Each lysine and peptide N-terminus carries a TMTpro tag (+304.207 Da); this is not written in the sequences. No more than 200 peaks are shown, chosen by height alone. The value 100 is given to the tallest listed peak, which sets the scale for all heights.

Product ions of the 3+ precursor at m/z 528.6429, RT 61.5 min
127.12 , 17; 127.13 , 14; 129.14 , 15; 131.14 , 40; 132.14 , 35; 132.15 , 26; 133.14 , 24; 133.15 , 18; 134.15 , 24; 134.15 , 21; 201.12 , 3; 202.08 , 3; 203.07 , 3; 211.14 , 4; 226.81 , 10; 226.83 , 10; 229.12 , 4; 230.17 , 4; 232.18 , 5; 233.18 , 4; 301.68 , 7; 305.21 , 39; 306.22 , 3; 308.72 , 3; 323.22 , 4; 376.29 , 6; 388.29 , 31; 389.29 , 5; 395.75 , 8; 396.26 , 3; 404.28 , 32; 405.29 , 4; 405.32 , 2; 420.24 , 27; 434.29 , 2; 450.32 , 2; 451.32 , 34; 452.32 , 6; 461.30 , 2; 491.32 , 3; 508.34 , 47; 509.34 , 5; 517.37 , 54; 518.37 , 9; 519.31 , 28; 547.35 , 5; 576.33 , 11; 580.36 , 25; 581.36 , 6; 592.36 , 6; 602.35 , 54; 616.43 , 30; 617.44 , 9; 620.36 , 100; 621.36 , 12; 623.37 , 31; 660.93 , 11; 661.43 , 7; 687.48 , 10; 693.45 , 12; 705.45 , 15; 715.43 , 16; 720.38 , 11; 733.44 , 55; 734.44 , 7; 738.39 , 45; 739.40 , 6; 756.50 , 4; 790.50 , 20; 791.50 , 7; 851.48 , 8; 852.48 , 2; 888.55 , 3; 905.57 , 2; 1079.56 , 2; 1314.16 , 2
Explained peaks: y1 +K at 451.32; y2 +G at 508.34; y3 +D at 623.37; y4 +D at 738.39; y5 +I at 851.48; b1 +D at 420.24; b2 +V at 519.31; b3 +T at 620.36; b4 +I at 733.44; y1-NH3 at 434.29; y4-H2O at 720.38; b3-H2O at 602.35; b4-H2O at 715.43; a2 at 491.32; a3 at 592.36; a4 at 705.45; int VT at 201.12; int ID at 229.12; whole tag at 305.21; reporter ion at 127.12; reporter ion at 127.13; reporter ion at 129.14; reporter ion at 131.14; reporter ion at 132.14; reporter ion at 132.15; reporter ion at 133.14; reporter ion at 133.15; reporter ion at 134.15; reporter ion at 134.15; whole tag iso1 at 306.22; y1 iso1 at 452.32; y2 iso1 at 509.34; b3 iso1 at 621.36; b4 iso1 at 734.44; y4 iso1 at 739.40; y5 iso1 at 852.48
Candidate peptides: {"DVTIIDDGK": 0.99}
Chemical formula: C57[13C]14H120N12[15N]4O23
Calculated mass: 1582.9063 Da
Explained intensity: 68%
Cleavages seen: 8 of 8
Measured neutral mass: 1582.907 Da
Looks chimeric with: VIVASNKPLEK, 4+, precursor 528.34. Ions: b2 at 517.37; y2 at 580.36; b3 at 616.43; y3 at 693.45; y4 at 790.50; b6 at 888.55

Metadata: The protein sample was treated with trypsin for digestion. Data acquired on Orbitrap Fusion Lumos.